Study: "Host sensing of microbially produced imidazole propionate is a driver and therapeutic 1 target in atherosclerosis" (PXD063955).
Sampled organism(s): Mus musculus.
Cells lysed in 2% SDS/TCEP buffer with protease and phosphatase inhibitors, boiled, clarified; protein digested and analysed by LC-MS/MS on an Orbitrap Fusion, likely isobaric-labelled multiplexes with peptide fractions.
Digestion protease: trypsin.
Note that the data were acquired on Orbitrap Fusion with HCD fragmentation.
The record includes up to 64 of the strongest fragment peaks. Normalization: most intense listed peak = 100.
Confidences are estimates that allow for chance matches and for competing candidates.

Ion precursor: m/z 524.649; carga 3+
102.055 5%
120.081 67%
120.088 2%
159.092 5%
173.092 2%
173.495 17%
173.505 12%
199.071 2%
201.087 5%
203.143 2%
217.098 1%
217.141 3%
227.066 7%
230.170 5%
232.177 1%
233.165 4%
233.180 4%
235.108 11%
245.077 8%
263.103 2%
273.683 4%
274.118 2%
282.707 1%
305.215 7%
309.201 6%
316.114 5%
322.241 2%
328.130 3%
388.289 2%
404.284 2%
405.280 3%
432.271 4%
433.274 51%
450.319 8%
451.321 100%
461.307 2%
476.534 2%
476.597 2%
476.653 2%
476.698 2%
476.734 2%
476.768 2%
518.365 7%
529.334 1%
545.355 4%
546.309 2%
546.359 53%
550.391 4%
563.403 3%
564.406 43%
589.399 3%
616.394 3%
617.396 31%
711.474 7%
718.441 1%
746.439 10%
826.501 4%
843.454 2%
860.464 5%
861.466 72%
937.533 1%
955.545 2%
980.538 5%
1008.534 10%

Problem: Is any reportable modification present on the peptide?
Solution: Yes. To report: a TMTpro tag on the N-terminus and a TMTpro tag on K8.

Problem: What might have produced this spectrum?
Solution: (+304.21)-QLAEDFLK(+304.21) - very high

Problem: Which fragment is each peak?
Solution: E immonium = 102.055 | F immonium = 120.081 | internal-AE-CO = 173.092 | internal-AE = 201.087 | internal-ED-H2O = 227.066 | internal-DF-CO = 235.108 | internal-ED = 245.077 | internal-DF = 263.103 | y(2)++ = 282.707 | cleaved tag = 305.215 | internal-AED = 316.114 | a(1) = 405.280 | b(1) = 433.274 | y(1) = 451.321 | a(2) = 518.365 | b(2)-NH3 = 529.334 | b(2) = 546.359 | y(2) = 564.406 | a(3) = 589.399 | b(3) = 617.396 | y(3) = 711.474 | a(4) = 718.441 | b(4) = 746.439 | y(4) = 826.501 | b(5)-H2O = 843.454 | b(5) = 861.466 | y(5)-H2O = 937.533 | y(5) = 955.545 | a(6) = 980.538 | b(6) = 1008.534